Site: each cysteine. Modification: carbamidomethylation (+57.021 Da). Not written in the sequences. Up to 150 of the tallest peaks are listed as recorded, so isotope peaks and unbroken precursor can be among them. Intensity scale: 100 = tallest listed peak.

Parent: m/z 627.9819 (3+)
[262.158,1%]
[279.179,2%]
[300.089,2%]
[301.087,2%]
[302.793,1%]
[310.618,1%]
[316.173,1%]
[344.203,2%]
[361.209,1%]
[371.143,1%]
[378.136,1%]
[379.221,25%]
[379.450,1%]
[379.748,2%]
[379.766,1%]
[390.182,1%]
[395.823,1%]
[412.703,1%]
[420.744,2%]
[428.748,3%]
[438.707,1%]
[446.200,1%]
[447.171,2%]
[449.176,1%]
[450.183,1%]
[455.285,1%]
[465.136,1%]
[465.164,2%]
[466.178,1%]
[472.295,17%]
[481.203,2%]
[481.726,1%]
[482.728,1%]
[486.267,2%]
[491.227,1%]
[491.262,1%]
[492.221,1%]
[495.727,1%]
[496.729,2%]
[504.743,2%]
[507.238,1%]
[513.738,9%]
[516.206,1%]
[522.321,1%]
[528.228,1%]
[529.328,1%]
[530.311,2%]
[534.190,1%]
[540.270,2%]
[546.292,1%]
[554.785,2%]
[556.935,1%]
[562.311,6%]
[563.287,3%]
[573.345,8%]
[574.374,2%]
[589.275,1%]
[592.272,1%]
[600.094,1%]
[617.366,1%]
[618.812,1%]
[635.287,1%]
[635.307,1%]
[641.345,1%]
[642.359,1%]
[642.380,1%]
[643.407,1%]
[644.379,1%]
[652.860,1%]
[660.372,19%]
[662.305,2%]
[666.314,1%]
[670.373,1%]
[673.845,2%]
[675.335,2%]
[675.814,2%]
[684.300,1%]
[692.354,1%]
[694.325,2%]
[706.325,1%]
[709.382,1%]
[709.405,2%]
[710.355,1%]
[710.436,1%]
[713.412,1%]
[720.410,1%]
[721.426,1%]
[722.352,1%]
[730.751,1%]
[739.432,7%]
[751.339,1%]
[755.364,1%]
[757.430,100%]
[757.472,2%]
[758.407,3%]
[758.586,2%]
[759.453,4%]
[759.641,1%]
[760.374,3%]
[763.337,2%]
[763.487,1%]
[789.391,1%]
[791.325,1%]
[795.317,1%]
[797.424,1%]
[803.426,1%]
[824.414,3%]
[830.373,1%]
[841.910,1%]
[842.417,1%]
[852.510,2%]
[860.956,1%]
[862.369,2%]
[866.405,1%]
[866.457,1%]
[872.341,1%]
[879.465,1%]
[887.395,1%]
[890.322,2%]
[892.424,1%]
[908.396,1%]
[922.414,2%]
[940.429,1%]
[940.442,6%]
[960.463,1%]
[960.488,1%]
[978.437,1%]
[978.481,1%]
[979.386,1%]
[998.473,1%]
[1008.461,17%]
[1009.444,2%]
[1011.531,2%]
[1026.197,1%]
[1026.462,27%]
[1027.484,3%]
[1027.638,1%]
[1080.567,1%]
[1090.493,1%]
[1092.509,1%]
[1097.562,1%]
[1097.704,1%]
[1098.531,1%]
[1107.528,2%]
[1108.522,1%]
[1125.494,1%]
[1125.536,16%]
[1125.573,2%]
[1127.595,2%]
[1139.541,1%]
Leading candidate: KSQFAFDDSVPSTPLSR, probable, 90%
Molecular formula: C83H128N22O28
Calculated mass: 1880.9268 Da
Explained intensity: 64%
Interpreted peaks: 262.158 [y2]; 344.203 [b3]; 378.136 [internal-FDD]; 379.221 [y7^2]; 412.703 [b7^2]; 428.748 [y8^2]; 449.176 [internal-AFDD]; 465.164 [internal-FDDS]; 472.295 [y4]; 491.262 [b4]; 513.738 [b9^2]; 562.311 [b5]; 573.345 [y5]; 642.359 [y6-H2O]; 660.372 [y6]; 692.354 [b6-NH3]; 709.382 [b6]; 739.432 [y7-H2O]; 757.430 [y7]; 824.414 [b7]; 922.414 [b8-NH3]; 998.473 [a9]; 1008.461 [b9-H2O]; 1009.444 [b9-NH3]; 1026.462 [b9]; 1107.528 [b10-H2O]; 1108.522 [b10-H2O+i]; 1125.536 [b10]

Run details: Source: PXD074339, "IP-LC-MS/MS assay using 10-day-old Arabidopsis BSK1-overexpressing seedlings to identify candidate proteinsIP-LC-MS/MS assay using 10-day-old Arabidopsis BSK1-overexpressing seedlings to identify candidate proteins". Sampled organism(s): Arabidopsis thaliana. Experimental condition: material: seedlings; time: 10 days; extract: anti-GFP immunoprecipitation. Digest: trypsin. Instrument: timsTOF Pro (fragmentation by CID).